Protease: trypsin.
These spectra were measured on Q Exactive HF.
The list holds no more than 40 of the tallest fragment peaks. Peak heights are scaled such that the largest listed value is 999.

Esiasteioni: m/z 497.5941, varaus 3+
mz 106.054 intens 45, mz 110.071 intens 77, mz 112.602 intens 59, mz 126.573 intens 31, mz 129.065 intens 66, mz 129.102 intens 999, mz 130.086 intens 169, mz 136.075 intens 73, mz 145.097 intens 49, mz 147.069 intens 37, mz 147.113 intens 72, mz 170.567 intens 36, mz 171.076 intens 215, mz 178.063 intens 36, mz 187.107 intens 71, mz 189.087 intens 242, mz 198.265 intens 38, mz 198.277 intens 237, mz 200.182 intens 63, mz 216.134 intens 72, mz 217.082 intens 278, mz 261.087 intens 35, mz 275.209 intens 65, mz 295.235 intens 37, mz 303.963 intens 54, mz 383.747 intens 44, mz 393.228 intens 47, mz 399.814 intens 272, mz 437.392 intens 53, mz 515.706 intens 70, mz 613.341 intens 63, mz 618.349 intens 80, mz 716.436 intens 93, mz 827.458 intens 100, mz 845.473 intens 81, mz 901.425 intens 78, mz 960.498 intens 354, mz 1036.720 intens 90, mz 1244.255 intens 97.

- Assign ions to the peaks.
  147.113 y(1) +K
275.209 y(2) +K
716.436 y(6)
845.473 y(7) +E
960.498 y(8) +D
217.082 b(2) +TD
129.102 y(1)-18
130.086 y(1)-17
827.458 y(7)-18
189.087 a(2)

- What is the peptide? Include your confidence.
  TDVSKDEAEQIKK
Match confidence: 99%

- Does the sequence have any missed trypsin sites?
  Cleavage was missed after K5 and K12, for a total of 2.

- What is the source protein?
  Mitochondrial 60S ribosomal protein L7/L12,putative (G4LVG9), residues 157 to 169.

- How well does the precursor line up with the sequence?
  Since the calculated m/z is 497.5947, the error works out to -1.3 ppm.